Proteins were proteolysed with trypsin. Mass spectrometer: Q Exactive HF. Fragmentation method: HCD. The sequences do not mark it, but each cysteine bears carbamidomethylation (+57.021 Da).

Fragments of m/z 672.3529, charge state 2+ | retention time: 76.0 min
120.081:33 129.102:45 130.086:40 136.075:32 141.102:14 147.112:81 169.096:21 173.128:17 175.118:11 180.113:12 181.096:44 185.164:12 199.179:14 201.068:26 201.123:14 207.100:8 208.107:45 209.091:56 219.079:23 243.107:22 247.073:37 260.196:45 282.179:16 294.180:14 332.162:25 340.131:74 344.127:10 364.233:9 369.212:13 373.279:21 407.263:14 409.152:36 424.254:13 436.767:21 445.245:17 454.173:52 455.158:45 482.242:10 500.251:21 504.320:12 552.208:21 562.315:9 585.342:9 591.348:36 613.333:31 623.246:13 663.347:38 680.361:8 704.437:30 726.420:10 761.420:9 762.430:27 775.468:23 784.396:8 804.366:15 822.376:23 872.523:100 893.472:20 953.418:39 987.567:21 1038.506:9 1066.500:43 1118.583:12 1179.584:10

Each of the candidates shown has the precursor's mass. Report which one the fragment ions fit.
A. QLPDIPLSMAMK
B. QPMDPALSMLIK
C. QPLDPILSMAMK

Select B (QPMDPALSMLIK).

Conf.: 0.99
Fragment matches: 147.112: y1+ | 260.196: y2+ | 373.279: y3+ | 504.320: y4+ | 591.348: y5+ | 704.437: y6+ | 775.468: y7+ | 872.523: y8+ | 436.767: y8++ | 987.567: y9+ | 1118.583: y10+ | 129.102: y1-H2O+ | 130.086: y1-NH3+ | 208.107: b2-H2O+ | 209.091: b2-NH3+ | 340.131: b3-NH3+ | 454.173: b4-H2O+ | 455.158: b4-NH3+ | 552.208: b5-NH3+ | 623.246: b6-NH3+ | 822.376: b8-H2O+ | 953.418: b9-H2O+ | 1066.500: b10-H2O+ | 1179.584: b11-H2O+ | 663.347: parent-H2O++ | 141.102: internal PA-CO | 169.096: internal PA | 173.128: internal LS-CO | 201.068: internal SM-H2O | 201.123: internal LS | 219.079: internal SM | 247.073: internal MD | 282.179: internal PAL | 332.162: internal LSM | 344.127: internal PMD | 369.212: internal PALS | 445.245: internal LSML | 500.251: internal PALSM | 613.333: internal PALSML